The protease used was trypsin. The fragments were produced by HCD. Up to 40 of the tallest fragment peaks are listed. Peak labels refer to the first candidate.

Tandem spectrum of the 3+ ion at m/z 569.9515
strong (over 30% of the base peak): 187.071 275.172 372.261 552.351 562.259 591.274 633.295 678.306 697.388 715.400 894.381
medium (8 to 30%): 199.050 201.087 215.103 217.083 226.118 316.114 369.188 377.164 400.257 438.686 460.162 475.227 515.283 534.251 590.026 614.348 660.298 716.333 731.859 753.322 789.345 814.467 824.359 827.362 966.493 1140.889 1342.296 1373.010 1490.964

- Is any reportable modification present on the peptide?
  Yes, it bears deamidation on N15.

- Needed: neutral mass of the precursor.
  1706.833 Da, calculated as (m/z − 1.00728) × 3.

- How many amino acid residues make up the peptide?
  It has 18 residues.

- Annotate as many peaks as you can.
  215.103 [DV internal]; 217.083 [SE internal]; 275.172 [y3]; 372.261 [a4]; 400.257 [b4]; 438.686 [y10-H2O++]; 515.283 [b5]; 534.251 [y6]; 591.274 [y7]; 614.348 [b6]; 660.298 [y8-H2O]; 678.306 [y8]; 697.388 [b7-H2O]; 715.400 [b7]; 789.345 [y9-H2O]; 814.467 [b8]; 894.381 [y10]

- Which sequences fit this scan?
  - KTGIDVTVSESGSGN[Deamidated]GAK (95%)

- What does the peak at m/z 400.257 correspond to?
  The peak at m/z 400.257 is assigned to b4, which represents the first 4 residues (KTGI), charge 1+.